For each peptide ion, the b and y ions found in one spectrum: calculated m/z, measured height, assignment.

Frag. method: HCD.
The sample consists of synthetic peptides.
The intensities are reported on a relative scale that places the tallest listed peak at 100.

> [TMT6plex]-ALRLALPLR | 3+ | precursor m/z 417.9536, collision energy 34
175.119|67 <y1>
193.132|6 <y3++>
249.674|1 <y4++>
285.700|33 <b3++>
288.203|3 <y2>
301.207|10 <b1>
342.242|3 <b4++>
377.760|18 <b5++>
385.256|53 <y3>
414.291|13 <b2>
419.785|2 <y7++>
434.303|100 <b6++>
476.327|5 <y8++>
482.829|43 <b7++>
498.340|19 <y4>
539.371|43 <b8++>
569.377|24 <y5>
570.393|7 <b3>
682.461|18 <y6>
683.477|6 <b4>
867.598|3 <b6>

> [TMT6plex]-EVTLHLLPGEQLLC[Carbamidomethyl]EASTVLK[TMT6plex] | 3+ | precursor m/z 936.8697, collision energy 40
359.213|13 <b1>
376.276|60 <y1>
405.240|74 <b5++>
458.281|15 <b2>
461.782|24 <b6++>
489.360|43 <y2>
518.324|14 <b7++>
559.329|39 <b3>
588.428|16 <y3>
659.882|3 <b10++>
672.413|100 <b4>
689.476|16 <y4>
723.911|11 <b11++>
776.508|24 <y5>
780.453|9 <b12++>
809.472|67 <b5>
847.545|17 <y6>
922.556|50 <b6>
976.588|16 <y7>
1035.640|45 <b7>
1136.618|21 <y8>
1249.702|13 <y9>

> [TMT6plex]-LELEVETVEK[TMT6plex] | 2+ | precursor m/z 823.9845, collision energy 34
343.254|50 <b1>
376.276|100 <y1>
472.297|79 <b2>
505.318|55 <y2>
585.381|31 <b3>
604.387|20 <y3>
705.434|35 <y4>
714.424|71 <b4>
813.492|35 <b5>
834.477|34 <y5>
933.545|29 <y6>
942.535|31 <b6>
1043.582|16 <b7>
1062.588|19 <y7>
1142.651|8 <b8>
1175.672|16 <y8>
1271.693|11 <b9>
1304.715|13 <y9>

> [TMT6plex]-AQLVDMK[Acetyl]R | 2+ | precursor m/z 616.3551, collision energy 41
175.119|87 <y1>
301.207|43 <b1>
345.224|8 <y2>
429.266|65 <b2>
476.265|100 <y3>
542.350|47 <b3>
591.292|11 <y4>
641.418|19 <b4>
690.360|8 <y5>
756.445|75 <b5>
803.444|8 <y6>
887.486|10 <b6>
931.503|6 <y7>

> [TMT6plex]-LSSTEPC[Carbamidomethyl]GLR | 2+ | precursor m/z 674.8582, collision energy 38
175.119|63 <y1>
288.203|4 <y2>
343.254|45 <b1>
345.224|13 <y3>
430.286|20 <b2>
505.255|3 <y4>
517.318|16 <b3>
602.308|100 <y5>
618.366|26 <b4>
731.350|4 <y6>
747.409|78 <b5>
832.398|5 <y7>
844.461|2 <b6>
919.430|7 <y8>
1004.492|4 <b7>
1006.462|32 <y9>
1061.513|9 <b8>
1174.598|8 <b9>

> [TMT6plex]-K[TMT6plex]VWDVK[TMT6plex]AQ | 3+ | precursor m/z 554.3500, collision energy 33
147.076|28 <y1>
218.114|5 <y2>
294.218|15 <b1++>
343.752|23 <b2++>
436.792|17 <b3++>
494.305|100 <b4++>
543.839|12 <b5++>
575.371|16 <y3>
587.428|5 <b1>
674.440|40 <y4>
722.468|5 <b6++>
757.987|6 <b7++>
789.467|18 <y5>
975.546|11 <y6>
987.603|8 <b4>
1074.615|7 <y7>

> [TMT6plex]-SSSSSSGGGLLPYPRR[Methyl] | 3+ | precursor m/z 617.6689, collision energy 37
189.135|73 <y1>
221.648|6 <y3++>
317.202|9 <b1>
351.706|56 <y5++>
404.234|8 <b2>
408.248|20 <y6++>
442.288|12 <y3>
464.790|3 <y7++>
491.266|10 <b3>
493.301|4 <y8++>
521.811|3 <y9++>
550.322|7 <y10++>
578.298|14 <b4>
593.838|3 <y11++>
605.352|7 <y4>
637.354|11 <y12++>
665.330|12 <b5>
680.870|4 <y13++>
702.405|79 <y5>
724.386|8 <y14++>
752.362|10 <b6>
767.902|11 <y15++>
809.384|7 <b7>
815.489|6 <y6>
831.936|17 <b15++>
866.405|8 <b8>
923.427|100 <b9>
1036.511|55 <b10>
1149.595|14 <b11>

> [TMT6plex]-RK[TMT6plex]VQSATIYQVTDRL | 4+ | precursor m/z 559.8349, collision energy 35
252.642|1 <y4++>
288.203|17 <y2>
353.234|2 <b5+++>
376.913|4 <b6+++>
403.230|7 <y3>
410.596|27 <b7+++>
448.291|14 <b8+++>
485.832|1 <b4++>
502.645|5 <b9+++>
504.278|45 <y4>
529.348|4 <b5++>
545.331|6 <b10+++>
564.866|18 <b6++>
603.346|44 <y5>
615.390|100 <b7++>
671.932|50 <b8++>
731.405|20 <y6>
753.464|17 <b9++>
817.493|8 <b10++>
894.468|8 <y7>

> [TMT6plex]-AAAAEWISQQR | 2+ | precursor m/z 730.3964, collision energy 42
175.119|87 <y1>
301.207|91 <b1>
303.178|16 <y2>
372.244|68 <b2>
431.236|9 <y3>
443.282|57 <b3>
514.319|49 <b4>
518.268|14 <y4>
631.352|7 <y5>
643.361|100 <b5>
817.432|17 <y6>
829.441|25 <b6>
942.525|5 <b7>
946.474|4 <y7>
1017.511|6 <y8>
1029.557|2 <b8>
1088.548|6 <y9>
1159.585|6 <y10>

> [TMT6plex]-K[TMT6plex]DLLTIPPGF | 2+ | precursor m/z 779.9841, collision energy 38
166.086|2 <y1>
223.108|4 <y2>
320.160|57 <y3>
417.213|100 <y4>
515.339|42 <b5++>
571.881|10 <b6++>
587.428|5 <b1>
620.407|2 <b7++>
702.455|15 <b2>
815.539|9 <b3>
928.623|14 <b4>
1029.671|18 <b5>
1142.755|4 <b6>

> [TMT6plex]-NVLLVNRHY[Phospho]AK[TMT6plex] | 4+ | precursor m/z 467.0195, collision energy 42
344.213|100 <b1>
376.276|13 <y1>
414.204|8 <y4++>
443.282|99 <b2>
447.313|15 <y2>
492.255|5 <y5++>
519.835|4 <b7++>
549.276|11 <y6++>
556.366|30 <b3>
588.364|1 <b8++>
598.811|14 <y7++>
655.353|9 <y8++>
669.450|5 <b4>
690.343|6 <y3>
827.401|4 <y4>